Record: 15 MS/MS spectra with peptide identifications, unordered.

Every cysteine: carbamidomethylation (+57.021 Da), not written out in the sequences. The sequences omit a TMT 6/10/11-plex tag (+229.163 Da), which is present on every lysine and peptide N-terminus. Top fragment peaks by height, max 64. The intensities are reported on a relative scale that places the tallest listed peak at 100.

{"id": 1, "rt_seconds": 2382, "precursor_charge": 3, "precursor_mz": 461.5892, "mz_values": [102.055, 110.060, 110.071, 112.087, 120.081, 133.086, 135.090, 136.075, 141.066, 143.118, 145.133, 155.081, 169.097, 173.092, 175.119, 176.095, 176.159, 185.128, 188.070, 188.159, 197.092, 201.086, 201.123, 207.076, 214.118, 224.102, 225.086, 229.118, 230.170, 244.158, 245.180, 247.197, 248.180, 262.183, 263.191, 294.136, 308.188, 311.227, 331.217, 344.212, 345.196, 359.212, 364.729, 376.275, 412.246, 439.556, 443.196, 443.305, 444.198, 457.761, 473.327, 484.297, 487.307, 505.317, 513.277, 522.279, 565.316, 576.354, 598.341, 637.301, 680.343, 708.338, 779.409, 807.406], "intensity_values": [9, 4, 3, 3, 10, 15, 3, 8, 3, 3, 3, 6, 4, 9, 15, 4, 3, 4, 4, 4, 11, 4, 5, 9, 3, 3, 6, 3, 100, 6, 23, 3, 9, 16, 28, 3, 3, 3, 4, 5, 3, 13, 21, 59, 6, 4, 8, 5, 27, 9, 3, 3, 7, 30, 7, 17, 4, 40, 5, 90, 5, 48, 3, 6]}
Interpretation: EYDAVAEK, high, 99%
Peak annotations: 376.275: y1, 505.317: y2, 576.354: y3, 359.212: b1, 522.279: b2, 637.301: b3, 708.338: b4, 807.406: b5, 487.307: y2-18, 244.158: y2-18^2, 364.729: y5-18^2, 331.217: a1, 680.343: a4, 779.409: a5, 173.092: internal AE-28, 201.086: internal AE, 102.055: immonium E, 136.075: immonium Y, 230.170: tag ion

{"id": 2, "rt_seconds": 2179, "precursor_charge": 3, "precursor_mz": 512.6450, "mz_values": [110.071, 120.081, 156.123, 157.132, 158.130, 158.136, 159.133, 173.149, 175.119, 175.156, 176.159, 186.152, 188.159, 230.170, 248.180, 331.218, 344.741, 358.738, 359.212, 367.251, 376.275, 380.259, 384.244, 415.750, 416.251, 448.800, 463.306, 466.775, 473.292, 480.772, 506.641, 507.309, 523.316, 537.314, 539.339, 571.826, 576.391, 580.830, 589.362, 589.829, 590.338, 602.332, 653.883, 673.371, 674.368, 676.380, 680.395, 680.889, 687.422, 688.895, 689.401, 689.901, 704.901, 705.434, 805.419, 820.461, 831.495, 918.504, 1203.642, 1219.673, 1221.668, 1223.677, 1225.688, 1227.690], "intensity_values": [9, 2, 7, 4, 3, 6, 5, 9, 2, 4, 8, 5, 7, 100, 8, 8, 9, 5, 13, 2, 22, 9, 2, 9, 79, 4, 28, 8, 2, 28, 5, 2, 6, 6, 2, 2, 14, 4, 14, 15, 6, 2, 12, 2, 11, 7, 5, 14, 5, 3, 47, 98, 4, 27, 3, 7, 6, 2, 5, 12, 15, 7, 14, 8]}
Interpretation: EKDELSK, high, 99%
Peak annotations: 376.275: y1, 463.306: y2, 576.391: y3, 705.434: y4, 820.461: y5, 589.362: y6^2, 359.212: b1, 358.738: b2^2, 831.495: b3, 416.251: b3^2, 480.772: b4^2, 537.314: b5^2, 580.830: b6^2, 687.422: y4-18, 571.826: b6-18^2, 331.218: a1, 506.641: parent-18^3, 602.332: internal KDE, 230.170: tag ion

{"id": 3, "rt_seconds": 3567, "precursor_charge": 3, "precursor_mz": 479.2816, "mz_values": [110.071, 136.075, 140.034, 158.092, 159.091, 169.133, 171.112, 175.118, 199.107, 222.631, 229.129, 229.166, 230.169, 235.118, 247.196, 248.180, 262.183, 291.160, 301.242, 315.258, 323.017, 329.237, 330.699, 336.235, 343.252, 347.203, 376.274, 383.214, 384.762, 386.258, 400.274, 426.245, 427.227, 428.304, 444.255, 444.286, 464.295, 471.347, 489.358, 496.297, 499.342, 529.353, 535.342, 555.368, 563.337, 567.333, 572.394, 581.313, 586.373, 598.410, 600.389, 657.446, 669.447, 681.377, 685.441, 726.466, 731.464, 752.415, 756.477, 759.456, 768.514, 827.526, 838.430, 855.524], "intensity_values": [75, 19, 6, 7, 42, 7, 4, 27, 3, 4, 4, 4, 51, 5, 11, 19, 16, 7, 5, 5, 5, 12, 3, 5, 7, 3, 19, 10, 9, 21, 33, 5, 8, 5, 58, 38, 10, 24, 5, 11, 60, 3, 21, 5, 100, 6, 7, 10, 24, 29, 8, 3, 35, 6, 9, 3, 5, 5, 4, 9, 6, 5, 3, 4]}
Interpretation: VGIVAWHPTAR, high, 99%
Peak annotations: 175.118: y1, 347.203: y3, 444.255: y4, 222.631: y4^2, 581.313: y5, 291.160: y5^2, 838.430: y7, 329.237: b1, 386.258: b2, 499.342: b3, 598.410: b4, 669.447: b5, 855.524: b6, 158.092: y1-17, 229.129: y2-17, 426.245: y4-18, 427.227: y4-17, 301.242: a1, 471.347: a3, 827.526: a6, 171.112: internal GI, 199.107: internal PT, 235.118: internal HP, 110.071: immonium H, 159.091: immonium W, 230.169: tag ion

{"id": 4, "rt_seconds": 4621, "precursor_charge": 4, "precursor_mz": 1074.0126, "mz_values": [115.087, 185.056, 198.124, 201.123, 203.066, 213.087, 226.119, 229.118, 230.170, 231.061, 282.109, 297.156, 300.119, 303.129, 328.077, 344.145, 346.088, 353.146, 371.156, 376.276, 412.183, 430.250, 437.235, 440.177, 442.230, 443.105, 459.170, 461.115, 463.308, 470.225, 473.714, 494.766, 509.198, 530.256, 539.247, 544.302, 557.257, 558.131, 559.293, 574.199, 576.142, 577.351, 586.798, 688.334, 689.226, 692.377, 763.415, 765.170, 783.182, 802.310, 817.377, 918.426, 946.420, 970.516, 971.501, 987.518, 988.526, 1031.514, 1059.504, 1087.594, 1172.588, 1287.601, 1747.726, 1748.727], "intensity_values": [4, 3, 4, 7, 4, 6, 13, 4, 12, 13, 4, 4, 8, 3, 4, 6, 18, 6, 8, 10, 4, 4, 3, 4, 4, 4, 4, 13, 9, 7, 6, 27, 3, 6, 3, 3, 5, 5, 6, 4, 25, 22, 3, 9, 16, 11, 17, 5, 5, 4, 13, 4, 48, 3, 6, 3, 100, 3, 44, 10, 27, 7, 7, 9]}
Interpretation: AEEEEEIIDDDDDIISSSPDSAVSNTSLVPQADNSK, fairly high, 90%
Peak annotations: 376.276: y1, 463.308: y2, 577.351: y3, 692.377: y4, 763.415: y5, 988.526: y7, 494.766: y7^2, 1087.594: y8, 544.302: y8^2, 430.250: b2, 559.293: b3, 688.334: b4, 817.377: b5, 946.420: b6, 1059.504: b7, 1172.588: b8, 1747.726: b13, 437.235: y6-18^2, 970.516: y7-18, 971.501: y7-17, 918.426: a6, 1031.514: a7, 185.056: internal DS-18, 198.124: internal PQ-28, 201.123: internal IS, 203.066: internal DS, 213.087: internal PD, 226.119: internal PQ, 229.118: internal ID, 231.061: internal DD, 282.109: internal SPD-18, 297.156: internal PQA, 300.119: internal SPD, 303.129: internal SNT, 344.145: internal IDD, 346.088: internal DDD, 371.156: internal PDSA, 412.183: internal PQAD, 459.170: internal IDDD, 461.115: internal DDDD, 470.225: internal PDSAV, 557.257: internal PDSAVS, 230.170: tag ion, 1748.727: b13 M+1

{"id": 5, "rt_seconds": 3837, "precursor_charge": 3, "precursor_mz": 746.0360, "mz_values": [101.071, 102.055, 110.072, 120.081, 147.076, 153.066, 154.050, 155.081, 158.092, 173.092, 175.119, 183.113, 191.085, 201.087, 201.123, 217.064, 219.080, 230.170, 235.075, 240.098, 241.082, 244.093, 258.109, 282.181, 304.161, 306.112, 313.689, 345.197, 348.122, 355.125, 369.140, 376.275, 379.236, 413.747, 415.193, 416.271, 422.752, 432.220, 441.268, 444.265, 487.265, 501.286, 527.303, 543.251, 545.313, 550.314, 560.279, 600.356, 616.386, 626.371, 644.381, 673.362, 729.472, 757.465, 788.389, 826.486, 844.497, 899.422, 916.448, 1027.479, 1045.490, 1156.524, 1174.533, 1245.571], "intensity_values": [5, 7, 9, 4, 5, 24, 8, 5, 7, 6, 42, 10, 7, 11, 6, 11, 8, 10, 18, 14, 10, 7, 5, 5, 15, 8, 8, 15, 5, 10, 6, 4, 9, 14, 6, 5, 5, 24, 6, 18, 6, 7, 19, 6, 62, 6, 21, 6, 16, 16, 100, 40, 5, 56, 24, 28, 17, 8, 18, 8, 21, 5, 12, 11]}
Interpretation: DVTVLSM[Oxidation]AEEQDLQQER, high, 99%
Peak annotations: 175.119: y1, 304.161: y2, 432.220: y3, 560.279: y4, 673.362: y5, 788.389: y6, 916.448: y7, 1045.490: y8, 1174.533: y9, 1245.571: y10, 345.197: b1, 444.265: b2, 545.313: b3, 644.381: b4, 757.465: b5, 844.497: b6, 158.092: y1-17, 415.193: y3-17, 543.251: y4-17, 899.422: y7-17, 1027.479: y8-18, 1156.524: y9-18, 527.303: b3-18, 626.371: b4-18, 826.486: b6-18, 416.271: a2, 616.386: a4, 729.472: a5, 173.092: internal AE-28, 183.113: internal VT-18, 191.085: internal M[Oxidation]A-28, 201.087: internal AE, 201.123: internal VT, 217.064: internal SM[Oxidation]-18, 219.080: internal M[Oxidation]A, 235.075: internal SM[Oxidation], 240.098: internal EQ-18, 244.093: internal QD, 258.109: internal EQ, 306.112: internal SM[Oxidation]A, 348.122: internal M[Oxidation]AE, 101.071: immonium Q, 102.055: immonium E, 230.170: tag ion

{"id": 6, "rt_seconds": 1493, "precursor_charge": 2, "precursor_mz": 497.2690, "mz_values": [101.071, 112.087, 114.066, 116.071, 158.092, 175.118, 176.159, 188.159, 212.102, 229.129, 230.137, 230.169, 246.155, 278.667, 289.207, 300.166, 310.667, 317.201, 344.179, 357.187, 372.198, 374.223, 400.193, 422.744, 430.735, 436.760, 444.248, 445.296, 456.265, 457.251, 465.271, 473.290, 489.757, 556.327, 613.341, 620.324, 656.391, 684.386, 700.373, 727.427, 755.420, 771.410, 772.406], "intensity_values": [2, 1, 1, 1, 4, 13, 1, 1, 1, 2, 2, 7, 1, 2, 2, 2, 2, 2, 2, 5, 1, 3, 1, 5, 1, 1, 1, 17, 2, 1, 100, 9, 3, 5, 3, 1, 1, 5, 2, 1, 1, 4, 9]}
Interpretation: SGVM[Oxidation]QAR, high, 99%
Peak annotations: 175.118: y1, 246.155: y2, 317.201: b1, 374.223: b2, 473.290: b3, 620.324: b4, 158.092: y1-17, 229.129: y2-17, 357.187: y3-17, 457.251: y4-64, 613.341: y6-64, 556.327: b4-64, 684.386: b5-64, 755.420: b6-64, 289.207: a1, 445.296: a3, 465.271: parent-64^2, 101.071: immonium Q, 112.087: immonium R-17, 230.169: tag ion

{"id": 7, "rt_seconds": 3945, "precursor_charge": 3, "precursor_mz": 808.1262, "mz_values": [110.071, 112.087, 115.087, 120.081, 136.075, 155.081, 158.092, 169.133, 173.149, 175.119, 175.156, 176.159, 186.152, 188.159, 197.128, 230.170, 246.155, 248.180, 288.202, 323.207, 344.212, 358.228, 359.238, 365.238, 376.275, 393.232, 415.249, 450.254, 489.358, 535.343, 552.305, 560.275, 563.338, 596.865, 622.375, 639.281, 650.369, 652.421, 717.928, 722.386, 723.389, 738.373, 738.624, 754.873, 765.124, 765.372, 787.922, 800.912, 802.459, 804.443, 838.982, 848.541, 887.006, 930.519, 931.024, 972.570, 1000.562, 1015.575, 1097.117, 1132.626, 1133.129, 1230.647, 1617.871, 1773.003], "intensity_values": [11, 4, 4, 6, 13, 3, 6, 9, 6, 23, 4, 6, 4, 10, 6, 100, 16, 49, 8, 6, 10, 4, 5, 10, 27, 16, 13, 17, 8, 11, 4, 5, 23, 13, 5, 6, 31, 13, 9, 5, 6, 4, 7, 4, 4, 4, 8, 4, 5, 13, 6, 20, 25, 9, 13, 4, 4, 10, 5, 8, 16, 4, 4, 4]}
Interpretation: YGLSPGPVTESTRPVYLK, high, 99%
Peak annotations: 376.275: y1, 489.358: y2, 652.421: y3, 848.541: y5, 596.865: y8^2, 1773.003: y14, 887.006: y14^2, 930.519: y15^2, 1015.575: y17^2, 393.232: b1, 450.254: b2, 563.338: b3, 650.369: b4, 804.443: b6, 1000.562: b8, 1230.647: b10, 787.922: b13^2, 365.238: a1, 535.343: a3, 622.375: a4, 972.570: a8, 802.459: parent-17^3, 112.087: immonium R-17, 136.075: immonium Y, 230.170: tag ion, 931.024: y15^2 M+1

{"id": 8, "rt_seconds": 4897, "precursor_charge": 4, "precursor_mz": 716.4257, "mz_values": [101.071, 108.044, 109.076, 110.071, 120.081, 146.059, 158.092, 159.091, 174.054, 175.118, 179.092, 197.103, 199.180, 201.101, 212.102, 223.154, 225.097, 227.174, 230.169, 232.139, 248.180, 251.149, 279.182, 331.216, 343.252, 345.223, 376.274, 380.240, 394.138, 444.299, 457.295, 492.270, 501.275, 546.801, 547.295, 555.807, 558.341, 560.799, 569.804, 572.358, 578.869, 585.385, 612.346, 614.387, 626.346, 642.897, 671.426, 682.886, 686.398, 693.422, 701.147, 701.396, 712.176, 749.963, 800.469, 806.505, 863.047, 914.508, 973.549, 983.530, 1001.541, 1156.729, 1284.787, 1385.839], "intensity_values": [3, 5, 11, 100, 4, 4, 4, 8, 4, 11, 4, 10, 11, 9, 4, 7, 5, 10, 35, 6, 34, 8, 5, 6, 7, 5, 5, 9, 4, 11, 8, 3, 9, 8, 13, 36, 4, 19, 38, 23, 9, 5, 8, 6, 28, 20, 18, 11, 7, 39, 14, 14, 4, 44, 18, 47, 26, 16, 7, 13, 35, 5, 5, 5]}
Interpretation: TIQVENSHLILTGAGALNKVLGR, high, 99%
Peak annotations: 175.118: y1, 232.139: y2, 345.223: y3, 1156.729: y9, 578.869: y9^2, 614.387: y10^2, 1284.787: y11, 642.897: y11^2, 1385.839: y12, 693.422: y12^2, 749.963: y13^2, 806.505: y14^2, 863.047: y15^2, 331.216: b1, 444.299: b2, 572.358: b3, 671.426: b4, 800.469: b5, 914.508: b6, 1001.541: b7, 569.804: b8^2, 626.346: b9^2, 682.886: b10^2, 158.092: y1-17, 983.530: b7-18, 560.799: b8-18^2, 973.549: a7, 712.176: parent-17^4, 197.103: internal SH-28, 199.180: internal LI-28, 223.154: internal HL-28, 225.097: internal SH, 227.174: internal LI, 251.149: internal HL, 585.385: internal LNK, 101.071: immonium Q, 110.071: immonium H, 230.169: tag ion

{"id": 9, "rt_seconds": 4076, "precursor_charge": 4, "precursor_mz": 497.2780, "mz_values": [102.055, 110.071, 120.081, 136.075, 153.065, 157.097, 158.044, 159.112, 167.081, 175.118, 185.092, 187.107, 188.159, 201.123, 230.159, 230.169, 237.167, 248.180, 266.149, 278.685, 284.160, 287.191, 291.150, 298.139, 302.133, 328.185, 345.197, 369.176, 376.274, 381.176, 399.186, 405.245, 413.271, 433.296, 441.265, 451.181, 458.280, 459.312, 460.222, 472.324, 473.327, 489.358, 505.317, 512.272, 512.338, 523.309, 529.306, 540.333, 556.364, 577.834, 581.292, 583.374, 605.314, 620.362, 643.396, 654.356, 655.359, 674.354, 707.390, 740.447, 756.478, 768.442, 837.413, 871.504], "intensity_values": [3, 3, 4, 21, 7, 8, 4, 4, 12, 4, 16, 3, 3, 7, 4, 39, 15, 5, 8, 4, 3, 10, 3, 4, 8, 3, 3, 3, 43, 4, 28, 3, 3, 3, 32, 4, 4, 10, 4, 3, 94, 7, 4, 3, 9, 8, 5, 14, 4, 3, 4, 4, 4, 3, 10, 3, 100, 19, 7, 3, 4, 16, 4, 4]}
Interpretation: GPGVDLPSVDLSM[Oxidation]PK, high, 99%
Peak annotations: 376.274: y1, 473.327: y2, 237.167: y2^2, 620.362: y3, 707.390: y4, 287.191: b1, 441.265: b3, 540.333: b4, 655.359: b5, 768.442: b6, 556.364: y3-64, 643.396: y4-64, 345.197: y4-18^2, 756.478: y5-64, 871.504: y6-64, 413.271: a3, 512.338: a4, 740.447: a6, 157.097: internal GV, 159.112: internal SV-28, 167.081: internal PS-18, 185.092: internal PS, 187.107: internal SV, 201.123: internal LS, 266.149: internal PSV-18, 284.160: internal PSV, 302.133: internal SVD, 328.185: internal VDL, 369.176: internal PGVD, 399.186: internal PSVD, 512.272: internal PSVDL, 230.169: tag ion

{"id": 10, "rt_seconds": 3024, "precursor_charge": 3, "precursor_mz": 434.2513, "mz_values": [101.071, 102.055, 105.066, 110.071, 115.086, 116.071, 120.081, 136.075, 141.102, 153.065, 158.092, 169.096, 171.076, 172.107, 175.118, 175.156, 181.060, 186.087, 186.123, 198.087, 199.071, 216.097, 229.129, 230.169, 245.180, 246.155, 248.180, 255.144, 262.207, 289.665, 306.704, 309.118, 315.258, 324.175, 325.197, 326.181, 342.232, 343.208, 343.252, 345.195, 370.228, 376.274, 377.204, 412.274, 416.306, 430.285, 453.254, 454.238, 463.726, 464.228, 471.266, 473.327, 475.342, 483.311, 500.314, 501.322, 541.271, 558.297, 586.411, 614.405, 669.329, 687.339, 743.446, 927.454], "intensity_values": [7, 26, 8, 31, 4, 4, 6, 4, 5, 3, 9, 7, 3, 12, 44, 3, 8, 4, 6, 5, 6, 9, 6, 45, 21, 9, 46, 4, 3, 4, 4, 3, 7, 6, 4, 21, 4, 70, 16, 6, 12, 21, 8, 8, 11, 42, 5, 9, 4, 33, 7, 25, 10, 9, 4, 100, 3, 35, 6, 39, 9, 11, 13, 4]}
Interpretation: ISALESQPAR, high, 99%
Peak annotations: 175.118: y1, 246.155: y2, 343.208: y3, 172.107: y3^2, 471.266: y4, 558.297: y5, 687.339: y6, 343.252: b1, 430.285: b2, 501.322: b3, 614.405: b4, 743.446: b5, 158.092: y1-17, 229.129: y2-17, 325.197: y3-18, 326.181: y3-17, 453.254: y4-18, 454.238: y4-17, 541.271: y5-17, 669.329: y6-18, 412.274: b2-18, 483.311: b3-18, 315.258: a1, 473.327: a3, 586.411: a4, 141.102: internal PA-28, 169.096: internal PA, 198.087: internal SQ-18, 216.097: internal SQ, 101.071: immonium Q, 102.055: immonium E, 230.169: tag ion

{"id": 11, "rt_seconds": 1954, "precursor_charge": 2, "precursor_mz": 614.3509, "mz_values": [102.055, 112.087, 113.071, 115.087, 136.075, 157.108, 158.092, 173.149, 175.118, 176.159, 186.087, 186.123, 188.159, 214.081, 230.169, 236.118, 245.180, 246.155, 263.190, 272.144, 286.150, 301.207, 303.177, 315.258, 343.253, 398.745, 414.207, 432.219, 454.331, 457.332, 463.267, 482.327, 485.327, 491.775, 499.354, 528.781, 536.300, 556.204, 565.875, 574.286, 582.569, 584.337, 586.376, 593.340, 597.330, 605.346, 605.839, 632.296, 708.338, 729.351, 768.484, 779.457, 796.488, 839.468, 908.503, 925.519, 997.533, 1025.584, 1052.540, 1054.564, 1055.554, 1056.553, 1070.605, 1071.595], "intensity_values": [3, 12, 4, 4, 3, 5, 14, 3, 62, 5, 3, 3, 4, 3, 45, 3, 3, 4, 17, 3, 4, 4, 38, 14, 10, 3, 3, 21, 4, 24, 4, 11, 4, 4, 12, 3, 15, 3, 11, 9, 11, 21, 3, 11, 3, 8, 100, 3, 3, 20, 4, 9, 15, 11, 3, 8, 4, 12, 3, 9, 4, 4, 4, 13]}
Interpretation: IRPAEEGAR, high, 99%
Peak annotations: 175.118: y1, 246.155: y2, 303.177: y3, 432.219: y4, 632.296: y6, 729.351: y7, 343.253: b1, 499.354: b2, 796.488: b5, 398.745: b5^2, 925.519: b6, 463.267: b6^2, 491.775: b7^2, 157.108: y1-18, 158.092: y1-17, 286.150: y3-17, 414.207: y4-18, 482.327: b2-17, 779.457: b5-17, 908.503: b6-17, 315.258: a1, 605.346: parent-18^2, 605.839: parent-17^2, 102.055: immonium E, 112.087: immonium R-17, 230.169: tag ion

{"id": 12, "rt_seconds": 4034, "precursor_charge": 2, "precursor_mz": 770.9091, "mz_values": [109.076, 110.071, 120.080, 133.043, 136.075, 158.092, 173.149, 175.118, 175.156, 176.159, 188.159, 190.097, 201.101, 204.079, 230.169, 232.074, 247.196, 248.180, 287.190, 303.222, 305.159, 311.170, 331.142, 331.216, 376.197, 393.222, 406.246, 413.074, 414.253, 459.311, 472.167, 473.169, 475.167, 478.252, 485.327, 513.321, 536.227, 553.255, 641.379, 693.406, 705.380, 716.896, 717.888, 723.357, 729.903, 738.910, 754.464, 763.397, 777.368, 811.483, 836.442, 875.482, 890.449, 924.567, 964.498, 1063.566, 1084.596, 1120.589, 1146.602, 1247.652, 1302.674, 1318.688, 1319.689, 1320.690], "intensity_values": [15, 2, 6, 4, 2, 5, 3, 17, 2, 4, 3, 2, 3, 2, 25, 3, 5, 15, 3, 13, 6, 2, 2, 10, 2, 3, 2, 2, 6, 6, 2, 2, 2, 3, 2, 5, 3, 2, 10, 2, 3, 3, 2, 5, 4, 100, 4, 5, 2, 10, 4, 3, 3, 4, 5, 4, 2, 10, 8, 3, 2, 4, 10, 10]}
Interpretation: TM[Oxidation]VQLGICAFR, high, 99%
Peak annotations: 175.118: y1, 393.222: y3, 553.255: y4, 723.357: y6, 836.442: y7, 964.498: y8, 1063.566: y9, 331.216: b1, 478.252: b2, 705.380: b4, 875.482: b6, 158.092: y1-17, 305.159: y2-17, 376.197: y3-17, 536.227: y4-17, 1146.602: y10-64, 414.253: b2-64, 513.321: b3-64, 641.379: b4-64, 754.464: b5-64, 811.483: b6-64, 924.567: b7-64, 1084.596: b8-64, 303.222: a1, 738.910: parent-64^2, 331.142: internal GIC, 120.080: immonium F, 133.043: immonium C(cam), 230.169: tag ion

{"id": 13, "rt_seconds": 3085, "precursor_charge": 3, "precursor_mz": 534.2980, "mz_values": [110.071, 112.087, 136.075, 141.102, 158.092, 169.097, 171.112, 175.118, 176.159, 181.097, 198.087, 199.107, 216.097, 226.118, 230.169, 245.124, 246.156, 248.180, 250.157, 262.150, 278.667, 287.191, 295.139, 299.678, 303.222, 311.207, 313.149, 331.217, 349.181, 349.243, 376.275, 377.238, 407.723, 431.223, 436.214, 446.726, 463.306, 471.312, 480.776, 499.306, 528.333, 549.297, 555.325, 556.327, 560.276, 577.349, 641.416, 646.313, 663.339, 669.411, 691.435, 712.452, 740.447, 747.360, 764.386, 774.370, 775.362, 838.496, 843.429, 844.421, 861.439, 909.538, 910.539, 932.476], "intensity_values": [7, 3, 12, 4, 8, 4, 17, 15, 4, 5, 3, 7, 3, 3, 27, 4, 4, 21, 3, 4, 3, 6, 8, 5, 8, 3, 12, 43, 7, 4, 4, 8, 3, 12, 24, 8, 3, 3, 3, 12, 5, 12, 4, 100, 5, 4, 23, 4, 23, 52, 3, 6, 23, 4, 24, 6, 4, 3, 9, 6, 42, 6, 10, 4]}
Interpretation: TPAGLAPTNLSSSR, high, 99%
Peak annotations: 175.118: y1, 262.150: y2, 349.181: y3, 436.214: y4, 549.297: y5, 663.339: y6, 764.386: y7, 861.439: y8, 431.223: y8^2, 932.476: y9, 331.217: b1, 499.306: b3, 556.327: b4, 669.411: b5, 740.447: b6, 158.092: y1-17, 245.124: y2-17, 646.313: y6-17, 747.360: y7-17, 843.429: y8-18, 303.222: a1, 471.312: a3, 528.333: a4, 641.416: a5, 712.452: a6, 141.102: internal PA-28, 169.097: internal PA, 171.112: internal GL, 181.097: internal PT-18, 198.087: internal TN-18, 199.107: internal PT, 216.097: internal TN, 226.118: internal PAG, 295.139: internal PTN-18, 313.149: internal PTN, 112.087: immonium R-17, 230.169: tag ion

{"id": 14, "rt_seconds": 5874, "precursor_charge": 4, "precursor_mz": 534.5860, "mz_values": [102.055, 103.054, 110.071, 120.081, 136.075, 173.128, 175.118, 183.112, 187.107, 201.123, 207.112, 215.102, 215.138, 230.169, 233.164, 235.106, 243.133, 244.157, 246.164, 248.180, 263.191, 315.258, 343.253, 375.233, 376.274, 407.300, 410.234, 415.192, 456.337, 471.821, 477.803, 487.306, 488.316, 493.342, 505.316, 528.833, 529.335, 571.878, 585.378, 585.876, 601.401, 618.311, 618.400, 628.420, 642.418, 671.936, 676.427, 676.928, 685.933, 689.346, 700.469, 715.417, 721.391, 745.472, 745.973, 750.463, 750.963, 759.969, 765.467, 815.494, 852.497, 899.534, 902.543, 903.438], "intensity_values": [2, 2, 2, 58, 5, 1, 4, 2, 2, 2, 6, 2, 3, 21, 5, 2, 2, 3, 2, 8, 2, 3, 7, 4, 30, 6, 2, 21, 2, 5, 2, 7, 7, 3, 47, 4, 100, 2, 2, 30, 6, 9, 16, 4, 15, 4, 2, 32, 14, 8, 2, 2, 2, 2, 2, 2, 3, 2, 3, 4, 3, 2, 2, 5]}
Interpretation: ILKEDILSFLEK, high, 99%
Peak annotations: 376.274: y1, 505.316: y2, 618.400: y3, 765.467: y4, 852.497: y5, 343.253: b1, 456.337: b2, 407.300: b3^2, 471.821: b4^2, 529.335: b5^2, 585.876: b6^2, 642.418: b7^2, 685.933: b8^2, 487.306: y2-18, 244.157: y2-18^2, 676.928: b8-18^2, 750.463: b9-18^2, 315.258: a1, 173.128: internal LS-28, 183.112: internal LS-18, 201.123: internal LS, 207.112: internal SF-28, 215.138: internal LE-28, 235.106: internal SF, 243.133: internal LE, 715.417: internal LKED, 102.055: immonium E, 120.081: immonium F, 230.169: tag ion, 750.963: b9-18^2 M+1

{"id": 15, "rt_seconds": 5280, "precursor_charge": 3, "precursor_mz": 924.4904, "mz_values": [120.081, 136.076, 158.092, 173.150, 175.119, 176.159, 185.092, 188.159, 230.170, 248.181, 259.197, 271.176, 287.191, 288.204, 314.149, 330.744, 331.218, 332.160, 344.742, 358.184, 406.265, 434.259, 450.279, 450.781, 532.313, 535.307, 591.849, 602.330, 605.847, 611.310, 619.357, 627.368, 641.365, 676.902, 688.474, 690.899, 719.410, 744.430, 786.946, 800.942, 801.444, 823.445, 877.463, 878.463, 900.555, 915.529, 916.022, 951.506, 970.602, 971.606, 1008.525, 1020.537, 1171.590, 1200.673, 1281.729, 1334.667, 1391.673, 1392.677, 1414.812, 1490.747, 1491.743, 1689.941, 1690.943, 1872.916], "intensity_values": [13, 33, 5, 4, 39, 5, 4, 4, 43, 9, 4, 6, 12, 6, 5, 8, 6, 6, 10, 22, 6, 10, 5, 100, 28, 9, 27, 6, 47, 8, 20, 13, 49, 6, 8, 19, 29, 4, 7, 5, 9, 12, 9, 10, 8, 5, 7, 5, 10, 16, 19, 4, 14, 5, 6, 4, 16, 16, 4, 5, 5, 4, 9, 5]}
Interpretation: TKPDYFAVGYYGQGFPSFLR, high, 99%
Peak annotations: 175.119: y1, 288.204: y2, 619.357: y5, 823.445: y7, 951.506: y8, 1008.525: y9, 1171.590: y10, 1391.673: y12, 1490.747: y13, 331.218: b1, 688.474: b2, 344.742: b2^2, 900.555: b4, 450.781: b4^2, 532.313: b5^2, 605.847: b6^2, 1281.729: b7, 641.365: b7^2, 690.899: b8^2, 719.410: b9^2, 800.942: b10^2, 158.092: y1-17, 271.176: y2-17, 602.330: y5-17, 185.092: internal PS, 314.149: internal FPS-18, 332.160: internal FPS, 120.081: immonium F, 136.076: immonium Y, 230.170: tag ion, 801.444: b10^2 M+1, 1392.677: y12 M+1, 1491.743: y13 M+1

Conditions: Sample origin: Mus musculus. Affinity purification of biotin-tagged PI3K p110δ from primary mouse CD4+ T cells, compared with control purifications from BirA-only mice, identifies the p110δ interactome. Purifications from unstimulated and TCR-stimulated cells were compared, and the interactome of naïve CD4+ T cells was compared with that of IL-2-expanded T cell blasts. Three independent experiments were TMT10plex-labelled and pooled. Sample conditions: material: CD4+ T cell blasts; extract: streptavidin affinity purification; mixed: p110δ-AviTag vs control pull-down, unstimulated vs TCR-stimulated. Proteolytic enzyme: trypsin. Instrument used: Q Exactive Plus. Fragmentation used: HCD.